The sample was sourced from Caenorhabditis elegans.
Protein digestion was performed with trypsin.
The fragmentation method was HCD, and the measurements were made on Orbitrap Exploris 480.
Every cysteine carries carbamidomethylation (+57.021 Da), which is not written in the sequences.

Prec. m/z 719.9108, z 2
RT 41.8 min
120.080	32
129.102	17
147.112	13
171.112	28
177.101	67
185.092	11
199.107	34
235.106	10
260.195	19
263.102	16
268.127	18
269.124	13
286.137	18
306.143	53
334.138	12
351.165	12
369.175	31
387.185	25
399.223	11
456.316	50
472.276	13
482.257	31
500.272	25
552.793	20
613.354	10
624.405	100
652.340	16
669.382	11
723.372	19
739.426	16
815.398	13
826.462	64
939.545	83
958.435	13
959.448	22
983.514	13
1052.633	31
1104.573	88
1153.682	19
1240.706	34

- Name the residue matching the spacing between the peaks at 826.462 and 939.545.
  Here the gap is 113.083, a match for leucine or isoleucine (L/I) with its residue mass of 113.084.

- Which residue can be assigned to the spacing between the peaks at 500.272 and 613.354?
  Observed difference: 113.082. Matching residue: leucine or isoleucine (L/I). Residue mass: 113.084.

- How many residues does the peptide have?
  Peptide length = 14 residues.

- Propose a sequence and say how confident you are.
  1. TPSTIISDPAPVLK 0.99

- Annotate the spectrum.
  y1 (147.11) | y2 (260.20) | y4 (456.32) | y6 (624.41) | y7 (739.43) | y8 (826.46) | y9 (939.55) | y10 (1052.63) | y11 (1153.68) | y12 (1240.71) | y13²⁺ (669.38) | b2 (199.11) | b3 (286.14) | b4 (387.19) | b5 (500.27) | b6 (613.35) | y1-H2O (129.10) | b3-H2O (268.13) | b4-H2O (369.18) | b5-H2O (482.26) | a2 (171.11) | a5 (472.28) | int(PS) (185.09) | int(PSTI) (399.22)